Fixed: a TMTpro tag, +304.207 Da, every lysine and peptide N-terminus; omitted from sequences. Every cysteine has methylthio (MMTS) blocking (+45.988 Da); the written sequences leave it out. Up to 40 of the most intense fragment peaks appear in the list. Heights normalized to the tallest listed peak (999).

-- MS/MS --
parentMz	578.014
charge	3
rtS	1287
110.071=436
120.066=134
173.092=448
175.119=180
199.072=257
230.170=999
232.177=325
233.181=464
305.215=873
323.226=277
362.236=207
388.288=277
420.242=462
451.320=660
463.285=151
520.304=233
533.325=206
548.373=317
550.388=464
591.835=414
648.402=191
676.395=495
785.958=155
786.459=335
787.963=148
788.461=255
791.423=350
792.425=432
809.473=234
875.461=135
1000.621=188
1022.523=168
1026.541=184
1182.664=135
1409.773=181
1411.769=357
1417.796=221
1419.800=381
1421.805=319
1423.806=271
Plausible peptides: {"DKASGDVK": 0.98}
PTMs: only the fixed ones
Theoretical neutral mass: 1731.0348 Da
Intensity explained: 25%
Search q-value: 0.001
Precursor neutral mass: 1731.020 Da
Stretches of unproven order: K2-A3, S4-D6
Annotation:
- whole tag, 305.22
- b(1), 420.24
- y(1), 451.32
- y(2), 550.39
- b(6)++, 591.84
- y(5), 809.47
- b(6), 1182.66

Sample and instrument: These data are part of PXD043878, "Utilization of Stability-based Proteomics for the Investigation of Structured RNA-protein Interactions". Sampled organism(s): Homo sapiens. The sample: strain: LNCaP; material: nuclear lysate. Protease: trypsin. For these measurements the instrument was Orbitrap Exploris 480 and fragmentation was done by HCD.